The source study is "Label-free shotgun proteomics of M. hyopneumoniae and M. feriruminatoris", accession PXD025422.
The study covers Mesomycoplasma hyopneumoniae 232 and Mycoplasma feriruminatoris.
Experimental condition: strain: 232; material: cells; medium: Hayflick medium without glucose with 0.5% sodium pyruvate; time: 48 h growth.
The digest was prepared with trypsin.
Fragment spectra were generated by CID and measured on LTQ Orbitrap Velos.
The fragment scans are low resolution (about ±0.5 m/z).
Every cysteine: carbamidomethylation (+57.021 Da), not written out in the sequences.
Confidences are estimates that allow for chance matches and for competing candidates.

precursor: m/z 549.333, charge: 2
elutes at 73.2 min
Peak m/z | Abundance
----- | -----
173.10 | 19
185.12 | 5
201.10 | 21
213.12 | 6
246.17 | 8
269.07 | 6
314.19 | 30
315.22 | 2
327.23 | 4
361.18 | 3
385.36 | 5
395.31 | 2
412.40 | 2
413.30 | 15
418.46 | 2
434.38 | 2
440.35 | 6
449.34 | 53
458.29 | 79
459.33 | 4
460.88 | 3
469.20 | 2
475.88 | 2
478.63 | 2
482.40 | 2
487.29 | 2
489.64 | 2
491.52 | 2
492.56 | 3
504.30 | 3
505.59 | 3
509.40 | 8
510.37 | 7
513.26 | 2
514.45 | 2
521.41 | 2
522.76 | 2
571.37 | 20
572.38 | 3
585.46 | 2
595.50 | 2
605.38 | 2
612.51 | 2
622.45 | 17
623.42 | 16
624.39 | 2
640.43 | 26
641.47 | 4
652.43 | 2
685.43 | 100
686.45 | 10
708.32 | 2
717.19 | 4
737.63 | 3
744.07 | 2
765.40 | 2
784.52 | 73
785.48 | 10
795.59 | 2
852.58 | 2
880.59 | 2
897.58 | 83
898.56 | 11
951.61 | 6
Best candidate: SIIVNLPDVK
Estimated probability: 0.99
Mods: none
Calculated mass: 1096.6492 Da
Matched intensity: 84%
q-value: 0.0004
Source protein: ATP-dependent zinc metalloprotease FtsH (ftsH, Q601M7)
Location: 393-402
Taxon: Mesomycoplasma hyopneumoniae
Order taken from the database: S1-I2
Identified fragments:
mz,ion
173.10,a2
201.10,b2
246.17,y2
314.19,b3
361.18,y3
385.36,a4
395.31,b4-H2O
413.30,b4
449.34,y8^2+
458.29,y4
459.33,y4 isotope
509.40,b5-H2O
571.37,y5
572.38,y5 isotope
612.51,a6
622.45,b6-H2O
640.43,b6
641.47,b6 isotope
685.43,y6
686.45,y6 isotope
784.52,y7
785.48,y7 isotope
852.58,b8
897.58,y8
898.56,y8 isotope
951.61,b9